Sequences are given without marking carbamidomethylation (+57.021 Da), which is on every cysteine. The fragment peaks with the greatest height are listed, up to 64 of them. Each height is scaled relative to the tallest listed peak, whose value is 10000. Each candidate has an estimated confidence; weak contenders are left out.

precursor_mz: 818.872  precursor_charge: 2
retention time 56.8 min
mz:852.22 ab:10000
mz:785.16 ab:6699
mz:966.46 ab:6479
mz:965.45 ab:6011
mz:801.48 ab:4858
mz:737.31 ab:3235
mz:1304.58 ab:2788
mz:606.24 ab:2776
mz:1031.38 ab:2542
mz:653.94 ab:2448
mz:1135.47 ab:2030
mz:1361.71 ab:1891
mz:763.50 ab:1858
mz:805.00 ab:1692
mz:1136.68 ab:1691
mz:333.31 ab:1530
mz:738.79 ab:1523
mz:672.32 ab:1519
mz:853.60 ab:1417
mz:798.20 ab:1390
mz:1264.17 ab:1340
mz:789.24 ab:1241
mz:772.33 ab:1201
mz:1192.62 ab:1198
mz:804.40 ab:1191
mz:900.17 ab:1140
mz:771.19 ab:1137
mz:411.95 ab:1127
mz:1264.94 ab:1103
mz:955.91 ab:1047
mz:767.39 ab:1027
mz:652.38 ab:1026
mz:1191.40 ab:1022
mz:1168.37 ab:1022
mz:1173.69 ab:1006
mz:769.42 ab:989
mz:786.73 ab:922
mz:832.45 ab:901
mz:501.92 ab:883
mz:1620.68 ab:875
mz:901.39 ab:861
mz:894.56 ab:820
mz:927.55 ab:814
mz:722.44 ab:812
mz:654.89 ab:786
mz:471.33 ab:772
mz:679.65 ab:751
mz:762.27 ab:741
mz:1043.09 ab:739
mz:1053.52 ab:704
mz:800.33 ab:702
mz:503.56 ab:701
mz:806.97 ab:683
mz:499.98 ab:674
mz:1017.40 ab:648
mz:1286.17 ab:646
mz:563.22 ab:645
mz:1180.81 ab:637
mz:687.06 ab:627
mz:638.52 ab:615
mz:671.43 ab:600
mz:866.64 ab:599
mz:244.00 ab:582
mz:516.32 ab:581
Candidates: {"GWEEGLLDMCIGEK": 0.99}
Modified residues: only the fixed ones; Elemental formula: C70H109N17O24S2; Calculated mass: 1635.7273 Da; Cleavages seen: 9 of 13; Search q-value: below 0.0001
Peaks accounted for:
244.00: b2
333.31: y3
501.92: b4
606.24: y5
672.32: b6
737.31: y6
767.39: b7-H2O
785.16: b7
852.22: y7
900.17: b8
965.45: y8
1031.38: b9
1135.47: y10
1191.40: b10
1304.58: b11
1361.71: b12

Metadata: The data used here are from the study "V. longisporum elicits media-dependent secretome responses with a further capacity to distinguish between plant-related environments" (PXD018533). The origin of the sample is Verticillium longisporum. Recorded for this sample: strain: Vl43; material: culture supernatant (exoproteome); medium: simulated xylem medium; time: 4 days in test medium after 4 days pre-culture. Protease for the digest: trypsin. Instrument used: LTQ Orbitrap Velos. Fragmentation used: CID. MS2 resolution: low (0.5 m/z tolerance).